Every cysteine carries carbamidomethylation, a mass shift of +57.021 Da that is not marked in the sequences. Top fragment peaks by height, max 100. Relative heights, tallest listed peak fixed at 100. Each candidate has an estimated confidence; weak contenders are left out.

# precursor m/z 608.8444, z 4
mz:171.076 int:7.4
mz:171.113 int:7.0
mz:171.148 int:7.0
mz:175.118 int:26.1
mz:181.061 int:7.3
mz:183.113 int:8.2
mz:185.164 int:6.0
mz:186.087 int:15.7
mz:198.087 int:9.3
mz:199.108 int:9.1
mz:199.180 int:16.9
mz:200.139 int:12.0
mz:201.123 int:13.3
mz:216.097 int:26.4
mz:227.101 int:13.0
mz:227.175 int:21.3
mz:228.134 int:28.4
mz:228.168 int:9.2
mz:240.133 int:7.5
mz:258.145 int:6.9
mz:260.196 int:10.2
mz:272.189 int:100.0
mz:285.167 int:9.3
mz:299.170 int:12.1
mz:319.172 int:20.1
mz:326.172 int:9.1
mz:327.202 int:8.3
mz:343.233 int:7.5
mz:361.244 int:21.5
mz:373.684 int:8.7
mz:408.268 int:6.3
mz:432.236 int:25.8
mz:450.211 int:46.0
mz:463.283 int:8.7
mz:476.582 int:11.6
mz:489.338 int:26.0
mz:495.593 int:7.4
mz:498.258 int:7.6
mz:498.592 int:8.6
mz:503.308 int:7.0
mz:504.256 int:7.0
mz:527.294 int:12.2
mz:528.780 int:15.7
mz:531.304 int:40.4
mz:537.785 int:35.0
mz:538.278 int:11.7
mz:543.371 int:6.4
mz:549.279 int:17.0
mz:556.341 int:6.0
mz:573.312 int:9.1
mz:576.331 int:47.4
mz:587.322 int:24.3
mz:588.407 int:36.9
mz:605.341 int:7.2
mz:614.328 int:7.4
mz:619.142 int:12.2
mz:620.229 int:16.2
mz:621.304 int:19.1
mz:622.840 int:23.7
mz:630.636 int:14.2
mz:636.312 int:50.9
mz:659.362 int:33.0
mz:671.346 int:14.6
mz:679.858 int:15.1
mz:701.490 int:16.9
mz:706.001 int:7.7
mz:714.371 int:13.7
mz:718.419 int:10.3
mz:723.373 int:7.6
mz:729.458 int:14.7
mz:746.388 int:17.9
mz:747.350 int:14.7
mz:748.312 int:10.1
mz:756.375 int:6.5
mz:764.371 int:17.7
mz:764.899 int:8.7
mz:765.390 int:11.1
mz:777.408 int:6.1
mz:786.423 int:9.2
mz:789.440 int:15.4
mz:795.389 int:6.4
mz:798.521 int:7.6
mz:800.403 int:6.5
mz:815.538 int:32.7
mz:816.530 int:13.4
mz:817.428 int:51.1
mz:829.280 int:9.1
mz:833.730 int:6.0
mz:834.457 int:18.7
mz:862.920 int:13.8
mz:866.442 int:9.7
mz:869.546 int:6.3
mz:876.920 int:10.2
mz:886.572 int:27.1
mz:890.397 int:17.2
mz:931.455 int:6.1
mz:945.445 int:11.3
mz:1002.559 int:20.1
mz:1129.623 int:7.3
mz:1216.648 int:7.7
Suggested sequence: RQFVQSAKEVANSTANLVKTIK 0.99
Mods: none
Formula: C106H182N32O33
Calculated monoisotopic mass: 2431.3547 Da
Precursor error: -2.6 ppm
Intensity explained: 39%
Bond coverage: 18 of 21
Protein: Talin-1 (TLN1, Q9Y490)
Taxon: Homo sapiens
Measured neutral mass: 2431.348 Da
Annotated peaks: 817.428 b7 | 531.304 b4 | 588.407 y5 | 537.785 b9^2+ | 659.362 b5 | 815.538 y7 | 886.572 y8 | 489.338 y4 | 432.236 b3 | 587.322 b10^2+ | 622.840 b11^2+ | 361.244 y3 | 746.388 b6 | 701.490 y6 | 528.780 b9-18^2+ | 789.440 a7 | 679.858 b12^2+ | 671.346 b12-17^2+ | 714.371 b13-18^2+ | 299.170 internal-ANL | 765.390 b14-17^2+ | 260.196 y2 | 866.442 b16^2+ | 285.167 b2 | 764.899 b14-18^2+ | 327.202 internal-NLV | 723.373 b13^2+ | 343.233 y3-18 | 614.328 b11-17^2+ | 1129.623 y21-18^2+ | 503.308 a4 | 800.403 b7-17 | 408.268 y7^2+ | 869.546 y8-17

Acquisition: The analysed material came from Homo sapiens. Experimental condition: clinical group: rheumatoid arthritis; material: CD14+ monocytes; method: LC-MS/MS Q Exactive. Digestion of the proteins employed trypsin. Fragmented using HCD.